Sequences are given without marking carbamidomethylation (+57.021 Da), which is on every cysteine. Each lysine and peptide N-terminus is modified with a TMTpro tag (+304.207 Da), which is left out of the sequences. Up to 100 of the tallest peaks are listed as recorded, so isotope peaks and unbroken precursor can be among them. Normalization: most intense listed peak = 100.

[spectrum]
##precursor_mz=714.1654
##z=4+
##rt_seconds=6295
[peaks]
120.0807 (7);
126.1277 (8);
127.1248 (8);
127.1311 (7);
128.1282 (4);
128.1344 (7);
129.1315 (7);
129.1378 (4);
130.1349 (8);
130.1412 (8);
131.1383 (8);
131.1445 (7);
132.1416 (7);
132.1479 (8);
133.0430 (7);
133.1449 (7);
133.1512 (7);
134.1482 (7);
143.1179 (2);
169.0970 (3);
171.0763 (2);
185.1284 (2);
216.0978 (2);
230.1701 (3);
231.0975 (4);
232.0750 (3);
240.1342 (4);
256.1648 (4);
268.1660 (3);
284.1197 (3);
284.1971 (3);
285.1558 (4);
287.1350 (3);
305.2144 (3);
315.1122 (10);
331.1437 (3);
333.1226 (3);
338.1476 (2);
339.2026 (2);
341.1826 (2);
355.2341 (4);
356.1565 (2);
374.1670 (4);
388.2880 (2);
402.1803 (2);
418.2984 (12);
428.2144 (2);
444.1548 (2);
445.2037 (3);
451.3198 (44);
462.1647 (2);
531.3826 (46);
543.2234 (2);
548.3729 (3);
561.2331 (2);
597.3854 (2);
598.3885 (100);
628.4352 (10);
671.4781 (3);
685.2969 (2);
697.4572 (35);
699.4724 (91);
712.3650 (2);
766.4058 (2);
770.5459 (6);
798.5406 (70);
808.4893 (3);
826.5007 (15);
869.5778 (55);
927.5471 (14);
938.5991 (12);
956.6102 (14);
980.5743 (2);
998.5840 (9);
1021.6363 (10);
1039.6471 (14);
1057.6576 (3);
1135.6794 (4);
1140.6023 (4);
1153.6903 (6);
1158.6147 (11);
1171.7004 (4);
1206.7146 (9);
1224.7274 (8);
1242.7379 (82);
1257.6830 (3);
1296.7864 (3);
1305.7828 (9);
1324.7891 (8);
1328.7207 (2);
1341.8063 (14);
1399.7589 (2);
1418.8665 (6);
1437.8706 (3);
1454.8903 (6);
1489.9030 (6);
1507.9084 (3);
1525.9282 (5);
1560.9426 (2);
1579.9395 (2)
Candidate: IIPAVASTNAVIAAVCATEVFK, 0.99
Mods: only the fixed ones | Elemental formula: C117[13C]14H219N27[15N]4O36S | Theoretical neutral mass: 2852.6331 Da | Mass error: -0.2 ppm | Share of listed intensity explained: 91% | Bonds covered: 21 of 21 | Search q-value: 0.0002 | Protein match: NEDD8-activating enzyme E1 catalytic subunit (Uba3, Q99MI7) | Position in protein: 309-330 | Protein's organism: Rattus norvegicus | Measured neutral mass: 2852.632 Da | Order taken from the database: none
Fragment matches: 451.32: y1 +K, 598.39: y2 +F, 697.46: y3 +V, 826.50: y4 +E, 927.55: y5 +T, 998.58: y6 +A, 1158.61: y7 +C, 1257.68: y8 +V, 1328.72: y9 +A, 1399.76: y10 +A, 418.30: b1 +I, 531.38: b2 +I, 628.44: b3 +P, 699.47: b4 +A, 798.54: b5 +V, 869.58: b6 +A, 956.61: b7 +S, 1057.66: b8 +T, 1171.70: b9 +N, 1242.74: b10 +A, 1341.81: b11 +V, 1454.89: b12 +I, 1525.93: b13 +A, 808.49: y4-H2O, 980.57: y6-H2O, 1140.60: y7-H2O, 938.60: b7-H2O, 1039.65: b8-H2O, 1153.69: b9-H2O, 1224.73: b10-H2O, 1324.79: b11-NH3, 1437.87: b12-NH3, 1507.91: b13-H2O, 1579.94: b14-NH3, 671.48: a4, 770.55: a5, 169.10: internal PA, 185.13: internal IA, 216.10: internal TN, 231.10: internal TE, 232.08: internal CA, 256.16: internal IAA, 268.17: internal PAV, 284.20: internal AVI, 285.16: internal NAV, 287.14: internal TNA, 315.11: internal CAT-H2O, 331.14: internal AVC, 333.12: internal CAT, 339.20: internal PAVA, 355.23: internal AVIA, 374.17: internal ASTN, 402.18: internal AAVC, 462.16: internal CATE, 120.08: F immonium, 133.04: C(cam) immonium, 305.21: cleaved tag, 126.13: tag reporter, 127.12: tag reporter, 127.13: tag reporter, 128.13: tag reporter, 128.13: tag reporter, 129.13: tag reporter, 129.14: tag reporter, 130.13: tag reporter, 130.14: tag reporter, 131.14: tag reporter, 131.14: tag reporter, 132.14: tag reporter, 132.15: tag reporter, 133.14: tag reporter, 133.15: tag reporter, 134.15: tag reporter

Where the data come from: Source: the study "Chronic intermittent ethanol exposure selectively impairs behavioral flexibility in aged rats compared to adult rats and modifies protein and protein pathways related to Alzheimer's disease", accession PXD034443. Sampled organism(s): Rattus norvegicus. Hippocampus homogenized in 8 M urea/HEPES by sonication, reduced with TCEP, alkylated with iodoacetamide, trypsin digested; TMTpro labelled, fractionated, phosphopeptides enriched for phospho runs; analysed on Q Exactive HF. Sample details: material: hippocampus; time: young adult (8 weeks old at start); tmt mix: ethanol gavage and water gavage rats; fraction: 22. Proteins were proteolysed with trypsin. Note that the instrument was Q Exactive HF.